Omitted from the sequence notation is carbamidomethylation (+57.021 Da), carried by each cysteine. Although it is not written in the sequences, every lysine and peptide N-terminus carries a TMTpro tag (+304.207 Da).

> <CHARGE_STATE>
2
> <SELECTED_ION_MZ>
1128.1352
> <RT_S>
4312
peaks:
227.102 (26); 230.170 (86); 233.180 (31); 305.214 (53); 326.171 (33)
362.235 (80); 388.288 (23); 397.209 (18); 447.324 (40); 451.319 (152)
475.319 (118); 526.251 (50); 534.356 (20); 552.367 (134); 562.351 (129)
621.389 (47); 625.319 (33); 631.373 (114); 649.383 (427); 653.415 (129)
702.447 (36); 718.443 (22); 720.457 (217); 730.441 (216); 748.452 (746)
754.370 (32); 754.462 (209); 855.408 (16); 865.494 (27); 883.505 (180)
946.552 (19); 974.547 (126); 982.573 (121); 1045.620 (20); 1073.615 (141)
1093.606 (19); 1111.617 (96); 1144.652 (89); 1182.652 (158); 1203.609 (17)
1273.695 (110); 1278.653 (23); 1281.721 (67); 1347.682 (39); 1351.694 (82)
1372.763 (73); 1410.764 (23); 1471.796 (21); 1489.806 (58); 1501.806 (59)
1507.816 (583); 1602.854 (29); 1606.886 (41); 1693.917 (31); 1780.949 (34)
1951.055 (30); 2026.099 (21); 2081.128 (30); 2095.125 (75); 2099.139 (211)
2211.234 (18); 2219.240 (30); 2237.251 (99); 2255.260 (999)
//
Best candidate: GLSSVPEVAEVETTTK (prob. 99%)
Modifications: only the fixed ones; Chemical formula: C86[13C]14H169N19[15N]4O34; Calculated mass: 2254.2553 Da; Error: +0.2 ppm; Explained intensity: 87%; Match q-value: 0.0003; Protein: Microtubule-associated protein 2 (Map2, P15146); Position in protein: 1021-1036; Protein's organism: Rattus norvegicus; Precursor neutral mass: 2254.256 Da
Fragment annotation:
451.319  y1
552.367  y2
653.415  y3
754.462  y4
883.505  y5
982.573  y6
1111.617  y7
1182.652  y8
1281.721  y9
1410.764  y10
1507.816  y11
1606.886  y12
1693.917  y13
1780.949  y14
362.235  b1
475.319  b2
562.351  b3
649.383  b4
748.452  b5
974.547  b7
1073.615  b8
1144.652  b9
1273.695  b10
1372.763  b11
1501.806  b12
1602.854  b13
865.494  y5-H2O
1093.606  y7-H2O
1489.806  y11-H2O
631.373  b4-H2O
730.441  b5-H2O
447.324  a2
534.356  a3
621.389  a4
720.457  a5
946.552  a7
1045.620  a8
2255.260  precursor
227.102  internal PE
326.171  internal VPE
397.209  internal PEVA
526.251  internal PEVAE
625.319  internal PEVAEV
305.214  cleaved tag

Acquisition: Sample species: Rattus norvegicus. Sample details: material: hippocampus; time: young adult (8 weeks old at start); tmt mix: ethanol gavage and water gavage rats; fraction: 20. For digestion, trypsin was used. Mass spectrometer: Q Exactive HF.